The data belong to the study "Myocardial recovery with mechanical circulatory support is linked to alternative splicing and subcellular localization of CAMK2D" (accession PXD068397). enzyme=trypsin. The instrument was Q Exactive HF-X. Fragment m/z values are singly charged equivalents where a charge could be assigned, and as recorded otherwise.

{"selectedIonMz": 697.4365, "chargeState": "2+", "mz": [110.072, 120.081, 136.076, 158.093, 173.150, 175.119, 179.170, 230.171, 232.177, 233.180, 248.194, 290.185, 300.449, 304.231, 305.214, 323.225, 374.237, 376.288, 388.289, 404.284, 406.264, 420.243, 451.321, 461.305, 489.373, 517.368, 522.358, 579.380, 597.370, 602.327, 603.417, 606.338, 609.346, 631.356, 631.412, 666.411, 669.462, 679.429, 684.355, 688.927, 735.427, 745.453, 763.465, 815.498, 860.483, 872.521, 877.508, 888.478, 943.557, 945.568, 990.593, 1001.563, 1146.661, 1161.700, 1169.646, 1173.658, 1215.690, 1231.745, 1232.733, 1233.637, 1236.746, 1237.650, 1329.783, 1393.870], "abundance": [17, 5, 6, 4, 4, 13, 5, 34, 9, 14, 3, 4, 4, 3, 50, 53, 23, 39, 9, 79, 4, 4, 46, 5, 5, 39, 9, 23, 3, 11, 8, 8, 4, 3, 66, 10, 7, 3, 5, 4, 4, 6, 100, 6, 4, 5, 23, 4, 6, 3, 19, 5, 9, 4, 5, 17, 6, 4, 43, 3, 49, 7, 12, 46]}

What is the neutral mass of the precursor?
With 1.00728 as the proton mass, (m/z − 1.00728) × 2 = 1392.858 Da.

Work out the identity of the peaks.
451.32,y1+ +K[TMTpro]
522.36,y2+ +A
579.38,y3+ +G
666.41,y4+ +S
763.47,y5+ +P
877.51,y6+ +N
990.59,y7+ +L
404.28,b1+ +[TMTpro]-V
517.37,b2+ +L
631.41,b3+ +N
815.50,b5+ +PS
872.52,b6+ +G
943.56,b7+ +A
745.45,y5-H2O+
860.48,y6-NH3+
376.29,a1+
489.37,a2+
603.42,a3+
688.93,precursor-NH3++
1393.87,precursor+
305.21,cleaved tag

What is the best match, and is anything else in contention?
  [TMTpro]-VLNPSGAK[TMTpro] - secure

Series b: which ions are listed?
b1, b2, b3, b5, b6 and b7.

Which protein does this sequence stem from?
Filamin-C (FLNC, Q14315), residues 1292 to 1299.

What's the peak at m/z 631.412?
Identity of m/z 631.412: b3+ - the first 3 residues (VLN), charge 1+.